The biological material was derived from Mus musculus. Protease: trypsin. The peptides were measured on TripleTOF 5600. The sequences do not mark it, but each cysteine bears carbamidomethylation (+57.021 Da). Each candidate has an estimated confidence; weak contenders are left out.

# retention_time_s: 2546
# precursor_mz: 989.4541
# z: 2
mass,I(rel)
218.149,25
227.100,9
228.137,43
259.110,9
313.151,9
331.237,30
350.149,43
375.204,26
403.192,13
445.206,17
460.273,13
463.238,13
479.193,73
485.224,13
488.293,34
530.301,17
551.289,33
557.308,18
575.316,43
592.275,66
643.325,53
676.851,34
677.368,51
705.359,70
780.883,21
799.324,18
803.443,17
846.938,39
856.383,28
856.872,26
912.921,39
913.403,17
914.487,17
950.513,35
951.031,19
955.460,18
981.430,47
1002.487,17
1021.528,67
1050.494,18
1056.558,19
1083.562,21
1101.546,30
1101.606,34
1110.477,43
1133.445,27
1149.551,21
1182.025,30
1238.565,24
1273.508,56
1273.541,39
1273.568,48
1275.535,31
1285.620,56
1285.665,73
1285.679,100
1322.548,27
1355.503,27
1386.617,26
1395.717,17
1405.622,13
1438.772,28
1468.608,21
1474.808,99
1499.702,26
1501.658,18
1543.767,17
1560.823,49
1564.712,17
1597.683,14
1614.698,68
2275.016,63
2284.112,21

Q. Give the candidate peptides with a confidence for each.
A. YWELIYEDCM[Oxidation]DLIAK
Confidence: very high, 99%

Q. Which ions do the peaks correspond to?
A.
218.149  y2
331.237  y3
350.149  b2
479.193  b3
592.275  b4
677.368  a5
705.359  b5
981.430  y8
1110.477  y9
1273.541  y10
1386.617  y11
1499.702  y12

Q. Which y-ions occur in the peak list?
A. y2, y3, y8, y9, y10, y11 and y12.

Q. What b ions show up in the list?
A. b2, b3, b4 and b5.

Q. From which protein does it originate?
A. Citrate synthase, mitochondrial (Cs, Q9CZU6), residues 194 to 208.